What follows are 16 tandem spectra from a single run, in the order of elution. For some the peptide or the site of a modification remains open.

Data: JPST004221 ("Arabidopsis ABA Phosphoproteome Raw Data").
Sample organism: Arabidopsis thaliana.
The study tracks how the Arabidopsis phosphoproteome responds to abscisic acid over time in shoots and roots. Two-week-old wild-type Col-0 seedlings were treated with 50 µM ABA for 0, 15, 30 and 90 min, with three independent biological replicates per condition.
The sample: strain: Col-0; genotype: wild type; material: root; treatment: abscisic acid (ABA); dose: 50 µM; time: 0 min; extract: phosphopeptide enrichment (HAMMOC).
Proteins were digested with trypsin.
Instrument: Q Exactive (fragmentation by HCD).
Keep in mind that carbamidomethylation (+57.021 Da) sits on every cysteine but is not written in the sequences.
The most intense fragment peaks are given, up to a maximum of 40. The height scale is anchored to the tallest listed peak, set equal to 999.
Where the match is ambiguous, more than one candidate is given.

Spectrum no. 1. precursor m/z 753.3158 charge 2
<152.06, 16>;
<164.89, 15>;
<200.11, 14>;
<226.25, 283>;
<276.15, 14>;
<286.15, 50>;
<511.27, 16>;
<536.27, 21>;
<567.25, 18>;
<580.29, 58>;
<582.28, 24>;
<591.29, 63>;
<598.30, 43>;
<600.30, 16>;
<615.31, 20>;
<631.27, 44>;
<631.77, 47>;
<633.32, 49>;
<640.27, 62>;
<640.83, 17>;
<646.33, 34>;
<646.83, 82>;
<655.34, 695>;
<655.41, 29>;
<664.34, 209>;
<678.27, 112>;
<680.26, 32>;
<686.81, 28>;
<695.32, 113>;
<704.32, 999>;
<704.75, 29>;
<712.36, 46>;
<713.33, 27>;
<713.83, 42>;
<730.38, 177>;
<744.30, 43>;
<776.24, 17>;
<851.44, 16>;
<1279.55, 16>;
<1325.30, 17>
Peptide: RES[+79.9663]RS[+79.9663]PPPYEK
Probability correct: 99%
Theoretical neutral mass: 1504.6113 Da
Observed mass: 1504.617 Da
Ion assignments: 276.15 [y2]; 536.27 [y4]; 633.32 [y5]; 730.38 [y6]; 286.15 [b2]; 776.24 [b5]; 680.26 [b10(2+)]; 615.31 [y5-18]; 712.36 [y6-18]; 511.27 [b4-98]; 678.27 [b5-98]; 631.27 [b10-98(2+)]; 704.32 [p-98(2+)]; 744.30 [p-18(2+)]; 631.77 [b10-98(2+) 13C]

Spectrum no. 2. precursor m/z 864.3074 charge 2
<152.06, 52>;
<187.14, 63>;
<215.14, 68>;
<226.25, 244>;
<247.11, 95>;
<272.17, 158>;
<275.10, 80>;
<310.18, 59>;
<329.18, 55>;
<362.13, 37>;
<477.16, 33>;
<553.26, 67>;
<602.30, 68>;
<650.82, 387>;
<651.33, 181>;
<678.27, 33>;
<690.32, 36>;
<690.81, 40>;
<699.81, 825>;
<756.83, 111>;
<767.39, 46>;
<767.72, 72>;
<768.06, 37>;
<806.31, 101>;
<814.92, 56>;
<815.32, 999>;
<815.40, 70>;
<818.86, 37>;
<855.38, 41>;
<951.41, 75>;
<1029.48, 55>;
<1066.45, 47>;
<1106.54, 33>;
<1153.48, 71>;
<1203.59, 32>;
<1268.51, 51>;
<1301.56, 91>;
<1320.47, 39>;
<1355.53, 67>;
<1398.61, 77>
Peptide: [+42.0106]-S[+79.9663]YSDSDSSSHGGEYK
Probability correct: 99%
Theoretical neutral mass: 1726.5996 Da
Observed mass: 1726.600 Da
Ion assignments: 310.18 [y2]; 553.26 [y5]; 690.32 [y6]; 951.41 [y9]; 1066.45 [y10]; 1153.48 [y11]; 1268.51 [y12]; 1355.53 [y13]; 678.27 [y13(2+)]; 275.10 [b2-98]; 362.13 [b3-98]; 477.16 [b4-98]; 1320.47 [b13-98]; 815.32 [p-98(2+)]

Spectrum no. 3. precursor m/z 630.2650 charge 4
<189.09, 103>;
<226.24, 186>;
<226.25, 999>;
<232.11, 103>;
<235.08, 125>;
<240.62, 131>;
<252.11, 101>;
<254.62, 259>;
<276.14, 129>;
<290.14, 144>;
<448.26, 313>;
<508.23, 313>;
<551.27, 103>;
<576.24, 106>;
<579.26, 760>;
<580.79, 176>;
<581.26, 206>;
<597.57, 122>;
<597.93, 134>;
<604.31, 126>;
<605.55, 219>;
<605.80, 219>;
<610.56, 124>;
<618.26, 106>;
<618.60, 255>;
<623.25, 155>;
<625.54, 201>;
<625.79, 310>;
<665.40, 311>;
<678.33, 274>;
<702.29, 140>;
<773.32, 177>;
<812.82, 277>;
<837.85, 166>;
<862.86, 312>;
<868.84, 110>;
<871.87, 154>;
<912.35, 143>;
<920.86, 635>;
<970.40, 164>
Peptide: GHQNAAVSENQNHDDGAASS[+79.9663]PGFK
Probability correct: 80%
Competing matches: GHQNAAVSENQNHDDGAAS[+79.9663]SPGFK (10%)
Observed mass: 2517.031 Da
Ion assignments (top candidate): 448.26 [y4]; 702.29 [y6]; 773.32 [y7]; 812.82 [y15(2+)]; 920.86 [y17(2+)]; 970.40 [y18(2+)]; 508.23 [b5]; 254.62 [b5(2+)]; 579.26 [b6]; 290.14 [b6(2+)]; 678.33 [b7]; 837.85 [b16(2+)]; 604.31 [y6-98]; 871.87 [y17-98(2+)]; 912.35 [y17-17(2+)]; 551.27 [a6]; 252.11 [int. NH]

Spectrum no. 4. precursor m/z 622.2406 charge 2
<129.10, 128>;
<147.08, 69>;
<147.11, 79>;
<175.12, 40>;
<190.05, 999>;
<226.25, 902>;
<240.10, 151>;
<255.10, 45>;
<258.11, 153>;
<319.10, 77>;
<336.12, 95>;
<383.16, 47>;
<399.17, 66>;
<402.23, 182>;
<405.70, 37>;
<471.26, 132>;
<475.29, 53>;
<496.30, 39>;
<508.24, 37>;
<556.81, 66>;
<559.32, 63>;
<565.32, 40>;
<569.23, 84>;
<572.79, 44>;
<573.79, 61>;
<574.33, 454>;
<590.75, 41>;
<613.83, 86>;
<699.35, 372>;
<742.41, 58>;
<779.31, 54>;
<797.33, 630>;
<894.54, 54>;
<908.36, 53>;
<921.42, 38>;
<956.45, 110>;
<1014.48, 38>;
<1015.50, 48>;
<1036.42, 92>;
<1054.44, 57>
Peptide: [+42.0106]-M[+15.9949]EQPMS[+79.9663]PGTK
Probability correct: 99%
Theoretical neutral mass: 1242.4662 Da
Observed mass: 1242.467 Da
Ion assignments: 147.11 [y1]; 402.23 [y4]; 569.23 [y5]; 797.33 [y7]; 399.17 [y7(2+)]; 190.05 [b1]; 319.10 [b2]; 129.10 [y1-18]; 471.26 [y5-98]; 699.35 [y7-98]; 779.31 [y7-18]; 908.36 [y8-17]; 956.45 [y9-98]; 1036.42 [y9-18]; 255.10 [b2-64]; 383.16 [b3-64]; 240.10 [int. EQ-18]; 258.11 [int. EQ]

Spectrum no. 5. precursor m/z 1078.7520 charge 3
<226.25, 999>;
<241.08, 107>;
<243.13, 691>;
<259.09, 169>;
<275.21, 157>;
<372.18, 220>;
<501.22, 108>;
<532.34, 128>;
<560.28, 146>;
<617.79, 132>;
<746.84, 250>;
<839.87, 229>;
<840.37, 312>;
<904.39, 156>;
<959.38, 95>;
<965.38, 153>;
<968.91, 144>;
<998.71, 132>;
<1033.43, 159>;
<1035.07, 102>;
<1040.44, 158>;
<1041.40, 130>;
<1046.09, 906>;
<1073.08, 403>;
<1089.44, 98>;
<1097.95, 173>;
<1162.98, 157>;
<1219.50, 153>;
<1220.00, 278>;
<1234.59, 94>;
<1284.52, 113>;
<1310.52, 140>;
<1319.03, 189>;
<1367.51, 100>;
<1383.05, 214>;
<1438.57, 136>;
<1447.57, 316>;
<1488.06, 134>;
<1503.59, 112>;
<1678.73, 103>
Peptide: IEEES[+79.9663]ENEEEEEGEEEDDDEEVKEKK
Probability correct: 99%
Theoretical neutral mass: 3233.2304 Da
Observed mass: 3233.234 Da
Ion assignments: 275.21 [y2]; 532.34 [y4]; 560.28 [y9(2+)]; 1234.59 [y10]; 617.79 [y10(2+)]; 746.84 [y12(2+)]; 1678.73 [y14]; 839.87 [y14(2+)]; 904.39 [y15(2+)]; 968.91 [y16(2+)]; 1033.43 [y17(2+)]; 1097.95 [y18(2+)]; 1219.50 [y20(2+)]; 1367.51 [y22(2+)]; 243.13 [b2]; 372.18 [b3]; 501.22 [b4]; 1089.44 [y18-17(2+)]; 1383.05 [y23-98(2+)]; 1447.57 [y24-98(2+)]; 1046.09 [p-98(3+)]; 1073.08 [p-17(3+)]; 241.08 [int. EE-18]; 259.09 [int. EE]; 840.37 [y14(2+) 13C]; 1220.00 [y20(2+) 13C]

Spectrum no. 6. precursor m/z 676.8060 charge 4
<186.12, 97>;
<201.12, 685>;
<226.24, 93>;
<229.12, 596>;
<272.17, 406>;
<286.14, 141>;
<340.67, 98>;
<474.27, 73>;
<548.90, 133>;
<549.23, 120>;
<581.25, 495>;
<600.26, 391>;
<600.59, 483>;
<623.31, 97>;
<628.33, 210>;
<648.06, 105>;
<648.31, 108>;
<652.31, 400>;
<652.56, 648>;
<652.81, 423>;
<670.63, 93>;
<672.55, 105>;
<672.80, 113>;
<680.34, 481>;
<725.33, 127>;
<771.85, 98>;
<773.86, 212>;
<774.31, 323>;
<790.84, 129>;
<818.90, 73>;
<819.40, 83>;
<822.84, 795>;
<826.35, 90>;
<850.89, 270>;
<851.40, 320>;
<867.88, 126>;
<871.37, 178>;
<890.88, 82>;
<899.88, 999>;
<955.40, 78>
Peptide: KVSNKS[+79.9663]HDWDASSSETGKPSFSSR
Probability correct: 20%
Competing matches: KVS[+79.9663]NKSHDWDASSSETGKPSFSSR (15%); KVSNKSHDWDAS[+79.9663]SSETGKPSFSSR (5%); KVSNKSHDWDASSS[+79.9663]ETGKPSFSSR (5%)
Observed mass: 2703.195 Da
Ion assignments (top candidate): 680.34 [y6]; 340.67 [y6(2+)]; 771.85 [y15(2+)]; 826.35 [y22(3+)]; 652.31 [p-98(4+)]; 672.55 [p-17(4+)]; 652.56 [p-98(4+) 13C]; 652.81 [p-98(4+) 13C2]; 672.80 [p-17(4+) 13C]

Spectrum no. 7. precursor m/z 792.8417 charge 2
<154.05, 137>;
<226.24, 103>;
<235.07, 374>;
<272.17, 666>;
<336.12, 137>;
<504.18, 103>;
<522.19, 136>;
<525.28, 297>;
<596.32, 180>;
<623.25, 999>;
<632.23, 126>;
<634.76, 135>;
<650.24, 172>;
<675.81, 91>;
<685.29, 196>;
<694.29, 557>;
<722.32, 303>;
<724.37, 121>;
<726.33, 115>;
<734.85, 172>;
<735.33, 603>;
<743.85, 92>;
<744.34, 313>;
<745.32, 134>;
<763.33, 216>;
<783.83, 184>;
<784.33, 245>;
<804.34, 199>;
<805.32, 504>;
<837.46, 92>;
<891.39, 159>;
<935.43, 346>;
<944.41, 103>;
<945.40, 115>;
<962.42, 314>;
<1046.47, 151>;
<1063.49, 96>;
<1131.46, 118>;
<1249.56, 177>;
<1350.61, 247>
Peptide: SM[+15.9949]TGEQIQAPSS[+79.9663]PR
Probability correct: 95%
Theoretical neutral mass: 1583.6651 Da
Observed mass: 1583.669 Da
Ion assignments: 272.17 [y2]; 623.25 [y5]; 694.29 [y6]; 935.43 [y8]; 1063.49 [y9]; 1249.56 [y11]; 1350.61 [y12]; 675.81 [y12(2+)]; 235.07 [b2]; 336.12 [b3]; 522.19 [b5]; 650.24 [b6]; 763.33 [b7]; 891.39 [b8]; 962.42 [b9]; 525.28 [y5-98]; 596.32 [y6-98]; 724.37 [y7-98]; 804.34 [y7-18]; 805.32 [y7-17]; 837.46 [y8-98]; 1046.47 [y9-17]; 504.18 [b5-18]; 632.23 [b6-18]; 745.32 [b7-18]; 944.41 [b9-18]; 945.40 [b9-17]; 735.33 [a7]; 743.85 [p-98(2+)]; 783.83 [p-18(2+)]; 784.33 [p-17(2+)]

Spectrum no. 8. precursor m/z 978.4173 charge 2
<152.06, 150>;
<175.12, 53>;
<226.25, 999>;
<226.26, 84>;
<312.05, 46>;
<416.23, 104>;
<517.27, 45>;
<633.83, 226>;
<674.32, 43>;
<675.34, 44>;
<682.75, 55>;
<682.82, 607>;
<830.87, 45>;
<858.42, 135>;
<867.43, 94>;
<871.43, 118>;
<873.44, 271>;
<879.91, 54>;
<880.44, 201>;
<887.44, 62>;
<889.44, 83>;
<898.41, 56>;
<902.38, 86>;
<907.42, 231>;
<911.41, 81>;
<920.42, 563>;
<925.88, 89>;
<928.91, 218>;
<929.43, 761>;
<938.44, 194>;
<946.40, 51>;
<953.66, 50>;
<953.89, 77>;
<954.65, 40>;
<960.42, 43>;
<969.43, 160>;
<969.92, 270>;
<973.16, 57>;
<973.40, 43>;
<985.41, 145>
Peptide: [-17.0265]-QPTTT[+79.9663]PGRT[+79.9663]PTSATPSGR
Probability correct: 60%
Competing matches: [-17.0265]-QPT[+79.9663]TTPGRT[+79.9663]PTSATPSGR (20%); [-17.0265]-QPTT[+79.9663]TPGRT[+79.9663]PTSATPSGR (5%)
Observed mass: 1954.820 Da
Ion assignments (top candidate): 175.12 [y1]; 416.23 [y4]; 517.27 [y5]; 675.34 [y7]; 873.44 [y9]; 682.82 [y13(2+)]; 902.38 [b8]; 633.83 [y13-98(2+)]; 985.41 [b9-98]; 929.43 [p-98(2+)]

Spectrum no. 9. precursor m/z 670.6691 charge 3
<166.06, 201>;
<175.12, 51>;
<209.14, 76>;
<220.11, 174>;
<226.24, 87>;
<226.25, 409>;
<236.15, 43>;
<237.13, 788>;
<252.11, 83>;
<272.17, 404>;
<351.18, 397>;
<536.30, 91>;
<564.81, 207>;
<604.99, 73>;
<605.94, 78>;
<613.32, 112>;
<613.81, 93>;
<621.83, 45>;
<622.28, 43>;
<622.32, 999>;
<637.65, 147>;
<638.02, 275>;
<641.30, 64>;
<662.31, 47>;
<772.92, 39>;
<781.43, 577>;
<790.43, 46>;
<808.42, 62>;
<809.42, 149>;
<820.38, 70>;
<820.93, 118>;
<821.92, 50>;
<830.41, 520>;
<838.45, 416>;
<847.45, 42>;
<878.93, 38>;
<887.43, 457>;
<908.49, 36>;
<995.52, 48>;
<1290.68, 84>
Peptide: VHNPVVESSIQPQRS[+79.9663]PR
Probability correct: 90%
Theoretical neutral mass: 2008.9844 Da
Observed mass: 2008.985 Da
Ion assignments: 175.12 [y1]; 272.17 [y2]; 820.38 [y6]; 830.41 [y14(2+)]; 887.43 [y15(2+)]; 637.65 [y16(3+)]; 237.13 [b2]; 351.18 [b3]; 781.43 [y14-98(2+)]; 838.45 [y15-98(2+)]; 878.93 [y15-17(2+)]; 820.93 [b15-98(2+)]; 209.14 [a2]; 252.11 [int. HN]

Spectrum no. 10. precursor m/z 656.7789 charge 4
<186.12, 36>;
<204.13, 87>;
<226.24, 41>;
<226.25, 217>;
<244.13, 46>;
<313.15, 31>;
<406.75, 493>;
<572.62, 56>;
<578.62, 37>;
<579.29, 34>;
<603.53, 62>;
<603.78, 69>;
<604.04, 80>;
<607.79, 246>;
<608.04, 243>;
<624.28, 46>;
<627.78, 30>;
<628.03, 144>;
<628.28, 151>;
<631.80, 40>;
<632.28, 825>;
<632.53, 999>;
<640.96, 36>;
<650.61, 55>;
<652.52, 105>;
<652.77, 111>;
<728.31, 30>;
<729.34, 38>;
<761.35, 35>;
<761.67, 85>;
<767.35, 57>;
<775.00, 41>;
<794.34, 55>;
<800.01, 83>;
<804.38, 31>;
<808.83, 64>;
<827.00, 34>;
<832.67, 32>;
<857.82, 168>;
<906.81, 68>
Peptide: KDS[+79.9663]EEHLS[+79.9663]SHEEEDERPLIGK
Probability correct: 40%
Competing matches: KDS[+79.9663]EEHLSS[+79.9663]HEEEDERPLIGK (40%); KDSEEHLS[+79.9663]S[+79.9663]HEEEDERPLIGK (10%)
Observed mass: 2623.086 Da
Ion assignments (top candidate): 204.13 [y2]; 406.75 [y7(2+)]; 832.67 [y20(3+)]; 244.13 [b2]; 906.81 [b14(2+)]; 186.12 [y2-18]; 804.38 [y14-98(2+)]; 313.15 [b3-98]; 857.82 [b14-98(2+)]; 632.28 [p-98(4+)]; 652.52 [p-17(4+)]; 632.53 [p-98(4+) 13C]; 652.77 [p-17(4+) 13C]

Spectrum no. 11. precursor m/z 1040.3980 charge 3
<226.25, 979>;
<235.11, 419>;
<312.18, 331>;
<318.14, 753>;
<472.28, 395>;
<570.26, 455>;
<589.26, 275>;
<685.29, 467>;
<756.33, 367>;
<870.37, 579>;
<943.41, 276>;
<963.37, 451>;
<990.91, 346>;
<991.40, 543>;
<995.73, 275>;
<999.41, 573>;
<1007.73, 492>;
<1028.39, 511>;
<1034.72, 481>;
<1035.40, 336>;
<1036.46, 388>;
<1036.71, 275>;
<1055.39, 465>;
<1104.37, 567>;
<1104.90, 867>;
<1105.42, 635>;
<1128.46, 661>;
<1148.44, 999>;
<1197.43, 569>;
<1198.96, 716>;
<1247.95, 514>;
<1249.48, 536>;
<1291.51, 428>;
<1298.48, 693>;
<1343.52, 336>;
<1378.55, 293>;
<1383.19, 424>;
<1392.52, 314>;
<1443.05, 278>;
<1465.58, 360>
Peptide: FSTSTTTSVS[+79.9663]DSEDESSYEENADEEHR
Probability correct: 90%
Competing matches: FSTSTTTSVSDS[+79.9663]EDESSYEENADEEHR (5%)
Theoretical neutral mass: 3118.1684 Da
Observed mass: 3118.172 Da
Ion assignments (top candidate): 312.18 [y2]; 570.26 [y4]; 685.29 [y5]; 756.33 [y6]; 870.37 [y7]; 999.41 [y8]; 1128.46 [y9]; 1291.51 [y10]; 1378.55 [y11]; 1465.58 [y12]; 963.37 [y16(2+)]; 1104.37 [y18(2+)]; 1197.43 [y20(2+)]; 1247.95 [y21(2+)]; 1298.48 [y22(2+)]; 1392.52 [y24(2+)]; 1443.05 [y25(2+)]; 235.11 [b2]; 1055.39 [y18-98(2+)]; 1148.44 [y20-98(2+)]; 1198.96 [y21-98(2+)]; 1249.48 [y22-98(2+)]; 1343.52 [y24-98(2+)]; 318.14 [b3-18]; 1007.73 [p-98(3+)]; 1034.72 [p-17(3+)]

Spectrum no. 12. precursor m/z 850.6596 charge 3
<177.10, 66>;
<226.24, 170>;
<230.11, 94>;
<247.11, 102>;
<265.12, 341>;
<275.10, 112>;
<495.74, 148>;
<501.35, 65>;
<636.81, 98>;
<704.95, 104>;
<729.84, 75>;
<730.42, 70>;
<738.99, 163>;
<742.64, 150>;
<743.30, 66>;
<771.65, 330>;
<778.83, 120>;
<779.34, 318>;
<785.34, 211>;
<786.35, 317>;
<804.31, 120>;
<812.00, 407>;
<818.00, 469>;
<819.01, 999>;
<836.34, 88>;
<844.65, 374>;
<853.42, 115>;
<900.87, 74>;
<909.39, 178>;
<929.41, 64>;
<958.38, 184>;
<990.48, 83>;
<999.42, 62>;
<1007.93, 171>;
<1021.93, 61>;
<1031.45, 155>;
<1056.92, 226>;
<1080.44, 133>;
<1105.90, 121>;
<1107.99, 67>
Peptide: EYGFEEDKS[+79.9663]DS[+79.9663]EDENDVVRK
Probability correct: 60%
Observed mass: 2548.957 Da
Ion assignments: 501.35 [y4]; 730.42 [y6]; 1080.44 [y18-98(2+)]; 275.10 [b2-18]; 265.12 [a2]; 818.00 [p-98(3+)]; 844.65 [p-18(3+)]

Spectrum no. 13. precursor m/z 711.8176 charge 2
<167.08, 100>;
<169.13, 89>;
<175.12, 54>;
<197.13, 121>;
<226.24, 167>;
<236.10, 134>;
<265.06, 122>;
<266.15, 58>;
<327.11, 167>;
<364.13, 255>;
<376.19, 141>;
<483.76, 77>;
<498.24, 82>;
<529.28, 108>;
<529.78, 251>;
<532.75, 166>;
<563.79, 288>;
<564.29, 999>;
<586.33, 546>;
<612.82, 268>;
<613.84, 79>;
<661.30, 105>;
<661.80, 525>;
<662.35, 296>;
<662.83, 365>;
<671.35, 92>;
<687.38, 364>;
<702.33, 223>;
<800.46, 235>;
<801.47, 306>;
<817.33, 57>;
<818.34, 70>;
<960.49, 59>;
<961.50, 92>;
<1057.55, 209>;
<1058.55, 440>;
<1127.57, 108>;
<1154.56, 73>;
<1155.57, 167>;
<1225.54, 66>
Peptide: FLS[+79.9663]PIGT[+79.9663]PM[+15.9949]KR
Probability correct: 75%
Observed mass: 1421.621 Da
Ion assignments: 175.12 [y1]; 498.24 [y8(2+)]; 532.75 [y9-98(2+)]; 662.83 [p-98(2+)]

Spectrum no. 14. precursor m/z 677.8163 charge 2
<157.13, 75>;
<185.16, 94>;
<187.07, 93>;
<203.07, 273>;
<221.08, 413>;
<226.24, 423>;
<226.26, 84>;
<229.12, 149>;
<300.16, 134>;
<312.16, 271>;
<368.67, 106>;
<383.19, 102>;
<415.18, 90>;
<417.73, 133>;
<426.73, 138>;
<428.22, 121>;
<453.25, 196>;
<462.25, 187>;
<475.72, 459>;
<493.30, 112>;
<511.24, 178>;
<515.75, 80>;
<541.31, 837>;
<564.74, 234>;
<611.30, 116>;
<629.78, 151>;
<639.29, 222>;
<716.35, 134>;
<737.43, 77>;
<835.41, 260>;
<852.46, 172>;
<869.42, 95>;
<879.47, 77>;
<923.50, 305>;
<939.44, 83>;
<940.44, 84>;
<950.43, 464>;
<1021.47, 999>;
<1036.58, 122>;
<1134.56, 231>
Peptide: RTTS[+79.9663]LPVDAIDS
Probability correct: 55%
Competing matches: RTT[+79.9663]SLPVDAIDS (25%); RT[+79.9663]TSLPVDAIDS (20%)
Observed mass: 1353.618 Da
Ion assignments (top candidate): 221.08 [y2]; 716.35 [y7]; 639.29 [b5]; 368.67 [b6(2+)]; 835.41 [b7]; 950.43 [b8]; 475.72 [b8(2+)]; 1021.47 [b9]; 511.24 [b9(2+)]; 1134.56 [b10]; 203.07 [y2-18]; 428.22 [b4-98]; 541.31 [b5-98]; 737.43 [b7-98]; 852.46 [b8-98]; 426.73 [b8-98(2+)]; 923.50 [b9-98]; 462.25 [b9-98(2+)]; 1036.58 [b10-98]; 187.07 [int. DA]; 229.12 [int. ID]; 300.16 [int. DAI]; 312.16 [int. PVD]; 383.19 [int. PVDA]; 415.18 [int. DAID]; 611.30 [int. PVDAID]

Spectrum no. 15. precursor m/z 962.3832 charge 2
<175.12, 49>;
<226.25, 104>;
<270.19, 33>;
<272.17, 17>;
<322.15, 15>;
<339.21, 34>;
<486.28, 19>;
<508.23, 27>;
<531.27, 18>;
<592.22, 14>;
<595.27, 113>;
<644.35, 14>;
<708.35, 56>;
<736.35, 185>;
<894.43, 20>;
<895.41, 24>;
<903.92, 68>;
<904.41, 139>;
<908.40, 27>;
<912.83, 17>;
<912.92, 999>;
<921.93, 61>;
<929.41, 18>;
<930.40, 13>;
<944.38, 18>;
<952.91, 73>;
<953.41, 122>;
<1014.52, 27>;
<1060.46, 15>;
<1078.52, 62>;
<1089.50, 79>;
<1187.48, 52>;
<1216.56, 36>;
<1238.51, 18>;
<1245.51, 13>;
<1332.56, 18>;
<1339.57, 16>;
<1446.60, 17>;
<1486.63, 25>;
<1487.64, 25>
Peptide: SSSSENSS[+79.9663]PSWISWM[+15.9949]R
Probability correct: 85%
Theoretical neutral mass: 1922.7506 Da
Observed mass: 1922.752 Da
Ion assignments: 175.12 [y1]; 322.15 [y2]; 508.23 [y3]; 595.27 [y4]; 708.35 [y5]; 894.43 [y6]; 1078.52 [y8]; 1245.51 [y9]; 1332.56 [y10]; 1446.60 [y11]; 592.22 [b6]; 531.27 [y4-64]; 644.35 [y5-64]; 1014.52 [y8-64]

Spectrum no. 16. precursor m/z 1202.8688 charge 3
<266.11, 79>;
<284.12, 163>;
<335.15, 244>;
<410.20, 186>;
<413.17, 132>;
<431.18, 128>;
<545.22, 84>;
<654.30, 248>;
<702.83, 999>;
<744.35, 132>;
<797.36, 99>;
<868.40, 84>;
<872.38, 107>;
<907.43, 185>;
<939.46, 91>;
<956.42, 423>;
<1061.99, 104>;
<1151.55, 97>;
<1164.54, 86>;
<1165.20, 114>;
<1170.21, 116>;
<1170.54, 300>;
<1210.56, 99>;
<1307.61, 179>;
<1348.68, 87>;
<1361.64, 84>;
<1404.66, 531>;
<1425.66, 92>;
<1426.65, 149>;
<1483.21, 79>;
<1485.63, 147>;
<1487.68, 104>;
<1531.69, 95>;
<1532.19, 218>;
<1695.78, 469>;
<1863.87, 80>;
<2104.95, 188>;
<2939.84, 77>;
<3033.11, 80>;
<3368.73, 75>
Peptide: [+42.0106]-ASTENPDPETGKSEPIPASAT[+79.9663]PPPSSAASFLDCR
Probability correct: 80%
Competing matches: [+42.0106]-ASTENPDPETGKSEPIPAS[+79.9663]ATPPPSSAASFLDCR (5%)
Observed mass: 3605.585 Da
Ion assignments (top candidate): 335.15 [y2]; 797.36 [y6]; 868.40 [y7]; 1210.56 [y11]; 1307.61 [y12]; 654.30 [y12(2+)]; 1404.66 [y13]; 702.83 [y13(2+)]; 872.38 [y16(2+)]; 956.42 [y18(2+)]; 1425.66 [y27(2+)]; 1531.69 [y29(2+)]; 431.18 [b4]; 545.22 [b5]; 1485.63 [b14]; 1695.78 [b16]; 1863.87 [b18]; 744.35 [y14-98(2+)]; 907.43 [y18-98(2+)]; 284.12 [b3-18]; 413.17 [b4-18]; 2104.95 [b21-98]; 1170.21 [p-98(3+)]; 1170.54 [p-98(3+) 13C]; 1532.19 [y29(2+) 13C]